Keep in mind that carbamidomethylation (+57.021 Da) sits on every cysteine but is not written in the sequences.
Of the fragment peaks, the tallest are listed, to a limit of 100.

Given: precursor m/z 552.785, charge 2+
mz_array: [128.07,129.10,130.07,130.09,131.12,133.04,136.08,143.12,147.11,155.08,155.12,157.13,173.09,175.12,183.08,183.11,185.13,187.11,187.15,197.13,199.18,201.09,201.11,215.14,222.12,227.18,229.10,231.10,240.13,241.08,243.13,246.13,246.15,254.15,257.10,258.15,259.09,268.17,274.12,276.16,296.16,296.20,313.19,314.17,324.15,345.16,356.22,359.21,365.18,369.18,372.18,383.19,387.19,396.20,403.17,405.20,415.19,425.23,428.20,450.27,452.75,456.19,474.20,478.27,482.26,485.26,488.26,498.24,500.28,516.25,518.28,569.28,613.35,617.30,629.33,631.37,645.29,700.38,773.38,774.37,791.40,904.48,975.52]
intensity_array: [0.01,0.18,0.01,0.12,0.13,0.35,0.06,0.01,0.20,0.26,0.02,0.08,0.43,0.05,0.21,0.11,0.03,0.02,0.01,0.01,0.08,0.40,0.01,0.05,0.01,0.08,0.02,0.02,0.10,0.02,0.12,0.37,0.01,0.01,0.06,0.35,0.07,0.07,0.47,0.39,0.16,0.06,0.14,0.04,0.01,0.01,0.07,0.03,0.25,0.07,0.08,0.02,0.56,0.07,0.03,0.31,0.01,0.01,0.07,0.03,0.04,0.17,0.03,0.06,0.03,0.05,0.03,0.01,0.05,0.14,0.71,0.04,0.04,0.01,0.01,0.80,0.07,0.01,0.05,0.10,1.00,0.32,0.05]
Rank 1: EALCLLEEK, confident
Modified residues: only the fixed ones | Elemental formula: C47H81N11O17S | Monoisotopic mass: 1103.5533 Da | Intensity explained: 81% | Bonds covered: 8 of 8 | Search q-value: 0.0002 | Order not fixed by the main ion series: none
Annotated peaks:
- 129.10: y_1-H2O
- 130.09: y_1-NH3
- 133.04: imm. C(cam)
- 147.11: y_1
- 157.13: internal-AL-CO
- 173.09: a_2
- 183.08: b_2-H2O
- 185.13: internal-AL
- 199.18: internal-LL-CO
- 201.09: b_2
- 215.14: internal-LE-CO
- 227.18: internal-LL
- 231.10: internal-EE-CO
- 241.08: internal-EE-H2O
- 243.13: internal-LE
- 246.13: internal-LC-CO
- 258.15: y_2-H2O
- 259.09: internal-EE
- 274.12: internal-LC
- 276.16: y_2
- 296.16: b_3-H2O
- 314.17: b_3
- 345.16: internal-ALC
- 356.22: internal-LLE
- 372.18: internal-LEE
- 387.19: y_3-H2O
- 396.20: y_6²⁺
- 405.20: y_3
- 452.75: y_7²⁺
- 456.19: b_4-H2O
- 474.20: b_4
- 485.26: internal-LLEE
- 516.25: internal-CLLE
- 518.28: y_4
- 569.28: b_5-H2O
- 613.35: y_5-H2O
- 631.37: y_5
- 773.38: y_6-H2O
- 774.37: y_6-NH3
- 791.40: y_6
- 904.48: y_7
- 975.52: y_8

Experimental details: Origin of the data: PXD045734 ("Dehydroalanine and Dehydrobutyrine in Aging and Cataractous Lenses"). Sample origin: Homo sapiens. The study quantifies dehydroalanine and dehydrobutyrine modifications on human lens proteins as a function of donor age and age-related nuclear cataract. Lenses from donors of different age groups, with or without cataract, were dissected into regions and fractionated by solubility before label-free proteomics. Conditions of this sample: material: lens fiber cells; extract: urea-insoluble fraction. Protein digestion was performed with trypsin. Instrument and fragmentation method: Q Exactive, HCD.